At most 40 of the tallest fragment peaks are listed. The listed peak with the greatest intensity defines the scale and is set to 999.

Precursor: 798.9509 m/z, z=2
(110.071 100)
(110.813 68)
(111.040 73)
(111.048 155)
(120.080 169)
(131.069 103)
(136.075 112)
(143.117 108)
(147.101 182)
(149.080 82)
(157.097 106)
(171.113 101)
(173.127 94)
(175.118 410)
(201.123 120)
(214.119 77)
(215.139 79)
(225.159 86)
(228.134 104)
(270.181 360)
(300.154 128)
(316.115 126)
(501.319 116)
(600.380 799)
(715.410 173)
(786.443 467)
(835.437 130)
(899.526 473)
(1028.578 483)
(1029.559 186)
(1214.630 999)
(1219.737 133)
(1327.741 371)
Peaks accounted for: 175.12 is y1+ +R, 501.32 is y5+, 600.38 is y6+ +V, 715.41 is y7+ +D, 786.44 is y8+ +A, 899.53 is y9+ +L, 1028.58 is y10+ +E, 1214.63 is y12+ +GE, 1327.74 is y13+ +L, 157.10 is b2+ +VG, 270.18 is b3+ +I, 143.12 is int GI-CO, 171.11 is int GI, 214.12 is int VGG, 300.15 is int LGE, 316.12 is int GEE
Ranking: {"VGILGEELADVGGVLR": 0.99}
Calculated mass: 1595.8883 Da | Error: -0.6 ppm | Bond coverage: 10 of 15 | Protein: Scavenger receptor class A member 5 (SCARA5, Q6ZMJ2) | Neutral mass: 1595.887 Da | Stretches of unproven order: V1-G2, G5-E6, G12-L15

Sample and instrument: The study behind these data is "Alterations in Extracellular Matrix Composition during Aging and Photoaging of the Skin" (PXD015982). Sample organism: Homo sapiens. The protein sample was treated with trypsin for digestion. For these measurements the instrument was LTQ Orbitrap Velos.